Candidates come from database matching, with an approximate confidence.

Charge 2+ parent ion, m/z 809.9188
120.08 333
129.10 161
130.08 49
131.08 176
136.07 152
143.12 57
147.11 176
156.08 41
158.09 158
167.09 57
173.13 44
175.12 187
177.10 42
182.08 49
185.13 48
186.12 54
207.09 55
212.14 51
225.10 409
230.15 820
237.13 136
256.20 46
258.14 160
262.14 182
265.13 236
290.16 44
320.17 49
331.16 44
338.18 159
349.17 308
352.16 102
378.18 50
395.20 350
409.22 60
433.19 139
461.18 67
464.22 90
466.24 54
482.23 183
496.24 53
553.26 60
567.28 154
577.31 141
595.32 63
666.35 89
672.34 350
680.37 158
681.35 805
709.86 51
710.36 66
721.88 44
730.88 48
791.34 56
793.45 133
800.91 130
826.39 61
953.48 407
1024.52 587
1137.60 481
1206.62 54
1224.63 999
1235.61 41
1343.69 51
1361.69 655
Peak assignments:
y1 +R: 175.12
y2 +Y: 338.18
y3 +Q: 466.24
y4 +T: 567.28
y5 +L: 680.37
y6 +L: 793.45
y7 +C[Carbamidomethyl]: 953.48
y8 +A: 1024.52
y9 +L: 1137.60
y10 +S: 1224.63
y11 +H: 1361.69
y11(2+): 681.35
y12(2+) +V: 730.88
b2 +[Carbamidomethyl]-TV: 258.14
b3 +H: 395.20
b4 +S: 482.23
b5 +L: 595.32
b6 +A: 666.35
b10(2+): 577.31
y1-NH3: 158.09
y2-H2O: 320.17
y10-H2O: 1206.62
y11-H2O: 1343.69
y11-H2O(2+): 672.34
y12-H2O(2+): 721.88
b4-H2O: 464.22
a1: 131.08
a2: 230.15
precursor-H2O(2+): 800.91
internal-LA: 185.13
internal-HS-H2O: 207.09
internal-HS: 225.10
internal-VH: 237.13
internal-HSLA: 409.22
Y immonium: 136.07
Best hit: [Carbamidomethyl]-TVHSLAC[Carbamidomethyl]LLTQYR, probability 85%
Mods: carbamidomethylation on the N-terminus and carbamidomethylation on C7; Mass error: -4.1 ppm; Matched intensity: 76%; Bond coverage: 12 of 12; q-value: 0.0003; Protein: Multifunctional protein CAD (CAD, P27708); Species: Homo sapiens; Order taken from the database: none

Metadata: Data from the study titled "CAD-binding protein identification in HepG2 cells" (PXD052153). Sample species: Homo sapiens. The sample: strain: HepG2; material: cell lysate; genotype: stable expression of FLAG-tagged CAD; treatment: pull-down with bait FLAG-CAD; extract: anti-FLAG M2 affinity purification, on-bead tryptic digest. Peptides were produced with trypsin as the protease. Instrument: Q Exactive, HCD.